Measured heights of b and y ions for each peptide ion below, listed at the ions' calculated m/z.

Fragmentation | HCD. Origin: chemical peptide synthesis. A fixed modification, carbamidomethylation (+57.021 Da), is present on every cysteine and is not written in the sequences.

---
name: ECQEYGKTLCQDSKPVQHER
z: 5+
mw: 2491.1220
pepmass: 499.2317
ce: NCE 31
mz: [175.119, 221.114, 290.081, 304.162, 327.514, 365.856, 383.204, 418.139, 441.220, 447.251, 461.886, 490.767, 499.581, 533.263, 548.281, 569.279, 575.962, 594.969, 612.310, 649.323, 668.347, 692.325, 692.337, 748.867, 765.400, 799.391, 980.527, 1095.554]
rel_int: [190, 127, 153, 183, 497, 59, 981, 56, 595, 182, 387, 703, 276, 196, 830, 328, 141, 1000, 545, 553, 98, 765, 765, 109, 847, 235, 43, 37]
ann: ["y1", "y3(2+)", "b2", "y2", "y8(3+)", "y9(3+)", "y6(2+)", "b3", "y3", "y7(2+)", "y11(3+)", "y8(2+)", "y12(3+)", "y13(3+)", "y9(2+)", "y4", "y14(3+)", "y15(3+)", "y10(2+)", "y16(3+)", "y5", "y11(2+)", "y17(3+)", "y12(2+)", "y6", "y13(2+)", "y8", "y9"]

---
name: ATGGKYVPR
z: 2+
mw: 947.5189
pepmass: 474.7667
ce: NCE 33
mz: [173.092, 175.119, 272.172, 287.135, 331.703, 360.214, 371.240, 388.724, 415.230, 439.248, 534.303, 578.293, 662.398, 677.362, 719.420, 776.441, 877.489]
rel_int: [139, 131, 302, 26, 88, 109, 265, 571, 17, 675, 1000, 48, 126, 44, 184, 783, 69]
ann: ["b2", "y1", "y2", "b4", "y5(2+)", "y6(2+)", "y3", "y7(2+)", "b5", "y8(2+)", "y4", "b6", "y5", "b7", "y6", "y7", "y8"]

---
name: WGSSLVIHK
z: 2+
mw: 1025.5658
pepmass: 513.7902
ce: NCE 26
mz: [147.113, 244.108, 284.172, 331.140, 392.240, 397.256, 418.172, 420.751, 440.737, 496.324, 531.256, 609.408, 630.325, 696.440, 783.472, 840.494, 880.468]
rel_int: [275, 382, 269, 177, 113, 179, 24, 64, 39, 179, 45, 123, 42, 231, 666, 1000, 152]
ann: ["y1", "b2", "y2", "b3", "y7(2+)", "y3", "b4", "y8(2+)", "b8(2+)", "y4", "b5", "y5", "b6", "y6", "y7", "y8", "b8"]

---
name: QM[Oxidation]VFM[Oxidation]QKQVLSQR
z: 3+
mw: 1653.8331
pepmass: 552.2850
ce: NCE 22
mz: [175.119, 252.150, 276.101, 301.685, 303.178, 375.170, 390.210, 429.761, 463.217, 493.791, 503.294, 527.246, 567.308, 576.781, 602.362, 640.843, 690.377, 730.421, 763.895]
rel_int: [91, 61, 129, 45, 71, 40, 403, 115, 163, 191, 837, 82, 558, 78, 394, 1000, 847, 247, 106]
ann: ["y1", "y4(2+)", "b2", "y5(2+)", "y2", "b3", "y3", "y7(2+)", "b7(2+)", "y8(2+)", "y4", "b8(2+)", "y9(2+)", "b9(2+)", "y5", "y10(2+)", "y11(2+)", "y6", "y12(2+)"]

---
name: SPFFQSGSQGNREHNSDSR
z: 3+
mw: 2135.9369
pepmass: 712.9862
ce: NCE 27
mz: [175.119, 185.092, 262.151, 332.160, 479.229, 586.264, 607.287, 693.809, 694.320, 722.320, 765.836, 829.865, 837.374, 903.399, 938.404, 976.933, 1422.640]
rel_int: [35, 195, 561, 272, 109, 43, 115, 63, 84, 329, 771, 909, 33, 1000, 318, 622, 34]
ann: ["y1", "b2", "y2", "b3", "b4", "y10(2+)", "b5", "y12(2+)", "b6", "y13(2+)", "y14(2+)", "y15(2+)", "b15(2+)", "y16(2+)", "b17(2+)", "y17(2+)", "b13"]

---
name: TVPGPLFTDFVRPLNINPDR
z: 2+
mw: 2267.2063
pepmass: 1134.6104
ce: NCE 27
mz: [175.119, 387.199, 501.242, 614.326, 670.875, 728.369, 852.447, 928.477, 938.505, 957.515, 1034.552, 1075.546, 1084.087, 1330.715, 1340.743]
rel_int: [1000, 98, 37, 52, 785, 253, 47, 119, 229, 65, 728, 42, 75, 54, 240]
ann: ["y1", "y3", "y4", "y5", "y11(2+)", "y6", "y14(2+)", "b9", "y8", "y16(2+)", "y18(2+)", "b10", "y19(2+)", "b12", "y11"]

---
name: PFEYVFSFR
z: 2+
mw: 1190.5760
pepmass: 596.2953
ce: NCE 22
mz: [175.119, 245.128, 322.187, 374.171, 409.219, 537.234, 547.769, 556.288, 636.303, 655.356, 783.371, 818.420, 947.462, 1094.531]
rel_int: [43, 851, 52, 614, 207, 308, 52, 601, 265, 414, 78, 592, 1000, 316]
ann: ["y1", "b2", "y2", "b3", "y3", "b4", "y8(2+)", "y4", "b5", "y5", "b6", "y6", "y7", "y8"]

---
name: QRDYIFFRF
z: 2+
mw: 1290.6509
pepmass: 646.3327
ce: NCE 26
mz: [166.086, 285.167, 400.194, 563.793, 582.303, 616.324, 676.341, 823.410, 892.472, 970.478, 1007.499]
rel_int: [387, 141, 409, 1000, 93, 267, 196, 248, 391, 147, 356]
ann: ["y1", "b2", "b3", "b8(2+)", "y8(2+)", "y4", "b5", "b6", "y6", "b7", "y7"]